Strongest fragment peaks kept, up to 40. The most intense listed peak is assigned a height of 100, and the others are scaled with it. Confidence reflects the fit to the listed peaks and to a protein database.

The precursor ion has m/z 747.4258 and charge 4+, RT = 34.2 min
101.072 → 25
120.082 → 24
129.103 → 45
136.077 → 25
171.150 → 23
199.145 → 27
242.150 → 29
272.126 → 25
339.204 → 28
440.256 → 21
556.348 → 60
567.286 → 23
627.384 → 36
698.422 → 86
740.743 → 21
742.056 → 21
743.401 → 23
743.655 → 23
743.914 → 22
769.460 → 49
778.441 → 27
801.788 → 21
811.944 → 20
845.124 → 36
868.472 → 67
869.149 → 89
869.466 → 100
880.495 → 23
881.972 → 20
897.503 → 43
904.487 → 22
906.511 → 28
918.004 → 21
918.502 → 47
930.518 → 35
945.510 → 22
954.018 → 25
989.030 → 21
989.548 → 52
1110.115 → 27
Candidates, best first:
1) VVADHTEKSLLLLSDNVAALQAAAPAVAAK: 90%
PTMs: none
Elemental formula: C132H224N36O42
Calculated mass: 2985.6499 Da
Precursor mass error: +8.1 ppm
Bond coverage: 8 of 29
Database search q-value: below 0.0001
Source protein: CO dehydrogenase/acetyl-CoA synthase delta subunit, TIM barrel (DEACI_1303, A0A8S0VXF1)
Position in protein: 146-175
Species: Acididesulfobacillus acetoxydans
Order taken from the database: D4-N16, A18-Q21, P25-K30
Assigned peaks: {"imm(Q)": 101.072, "y1-H2O": 129.103, "a2": 171.150, "b2": 199.145, "int. VAA": 242.150, "int. APAV": 339.204, "y6": 556.348, "y7": 627.384, "y8": 698.422, "y9": 769.460, "b16^2": 868.472, "y10-NH3": 880.495, "y27^3": 906.511, "b17^2": 918.004}

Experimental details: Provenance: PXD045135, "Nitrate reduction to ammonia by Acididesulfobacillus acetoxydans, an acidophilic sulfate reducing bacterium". Organism of origin: Acididesulfobacillus acetoxydans. Experimental condition: strain: DSM 29876; material: cells; medium: anoxic basal medium with glycerol and yeast extract; time: mid-exponential phase; treatment: sulfate as electron acceptor (20 mM sulfate). The enzyme used for digestion was trypsin. The measurements used Orbitrap Exploris 480 as the mass spectrometer and HCD for fragmentation.